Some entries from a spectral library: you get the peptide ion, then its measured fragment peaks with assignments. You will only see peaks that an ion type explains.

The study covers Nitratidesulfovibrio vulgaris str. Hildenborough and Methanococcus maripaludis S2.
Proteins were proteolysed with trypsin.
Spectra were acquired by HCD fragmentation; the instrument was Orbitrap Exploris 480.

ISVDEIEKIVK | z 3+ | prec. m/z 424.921
102.055 2 E immonium
129.103 14 y1-18
130.087 11 y1-17
147.113 23 y1
159.113 100 internal SV-28
169.098 3 internal SV-18
173.129 19 a2
187.108 37 internal SV
201.124 14 b2
215.104 8 internal VD
217.082 4 internal DE-28
240.133 4 internal EK-18
243.135 2 internal EI
245.077 12 internal DE
246.182 12 y2
258.145 4 internal EK
302.135 12 internal SVD
344.146 6 internal VDE
358.162 5 internal DEI
359.267 6 y3
365.248 2 y6(2+)
371.229 4 internal IEK
420.764 8 y7-18(2+)
429.770 7 y7(2+)
431.178 11 internal SVDE
470.297 3 internal EKIV
478.278 2 y8-18(2+)
484.314 3 internal IEKI
487.204 6 internal DEIE
487.282 40 y8(2+)
487.362 11 y4
516.267 2 a5
526.251 2 b5-18
536.817 27 y9(2+)
544.259 4 b5
571.326 4 y10-18(2+)
580.333 66 y10(2+)
598.391 2 y5-18
616.404 29 y5
840.526 4 y7-18
858.533 23 y7
896.477 2 b8-18
914.487 13 b8
955.551 5 y8-18
973.559 96 y8
ID confidence: confident, 99%

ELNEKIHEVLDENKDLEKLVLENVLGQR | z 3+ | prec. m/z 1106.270
171.114 22 internal LG
175.120 31 y1
360.200 20 y3
727.403 42 b6
815.436 39 y7
846.452 18 b7-18
928.533 55 y8
960.496 17 b16(2+)
993.507 20 b8
999.057 19 y17(2+)
1016.509 17 b17-17(2+)
1025.026 21 b17(2+)
1025.527 37 b17(2+) isotope
1027.608 52 y9
1074.562 24 b9-18
1089.066 50 b18(2+)
1092.554 18 b9
1100.265 100 precursor-18(3+)
1136.582 28 b19-18(2+)
1137.102 20 b19-17(2+)
1140.671 45 y10
1145.596 41 b19(2+)
1162.629 19 y20(2+)
1195.143 35 b20(2+)
1227.166 16 y21(2+)
1251.662 17 b21(2+)
1268.751 17 y11
1295.715 64 y22(2+)
1352.253 25 y23(2+)
ID confidence: confident, 99%

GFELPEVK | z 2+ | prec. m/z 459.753
102.055 10 E immonium
120.081 63 F immonium
129.103 6 y1-18
147.113 5 y1
177.103 100 a2
199.109 2 internal PE-28
205.098 30 b2
227.104 13 internal PE
236.643 5 y4(2+)
246.182 17 y2
249.124 3 internal FE-28
277.121 4 internal FE
326.172 15 internal PEV
334.140 10 b3
340.190 4 internal ELP
357.212 3 y3-18
439.257 3 internal LPEV
469.232 3 internal ELPE
472.279 65 y4
567.350 2 y5-18
585.363 29 y5
696.394 12 y6-18
714.406 41 y6
ID confidence: confident, 99%

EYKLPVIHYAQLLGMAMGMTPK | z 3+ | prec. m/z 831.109
104.053 7 M immonium
110.072 27 H immonium
129.103 100 y1-18
136.076 12 Y immonium
197.130 7 internal PV
226.157 7 y2-18
244.167 42 y2
265.120 25 a2
292.167 6 internal YK
293.115 6 b2
310.214 6 internal LPV
345.215 17 y3
403.201 12 b3-18
421.214 10 b3
447.274 11 internal PVIH
481.778 12 b8-18(2+)
490.784 11 b8(2+)
516.284 48 b4-18
533.277 15 y5
534.294 45 b4
563.312 7 b9-18(2+)
598.827 6 b10-18(2+)
607.841 8 b10(2+)
610.335 10 internal PVIHY
662.859 18 b11-18(2+)
664.314 13 y6
671.866 16 b11(2+)
681.378 11 internal PVIHYA
719.402 12 b12-18(2+)
728.407 11 b12(2+)
735.357 19 y7
824.910 15 y15(2+)
825.104 6 precursor-18(3+)
825.421 26 precursor-17(3+)
843.501 9 b7
866.398 12 y8
881.450 7 y16(2+)
923.412 76 y9
971.005 9 b17-18(2+)
979.512 57 y18(2+)
1100.110 8 y20(2+)
1149.588 21 y11
1277.651 13 y12
1348.681 21 y13
1511.756 13 y14
ID confidence: confident, 99%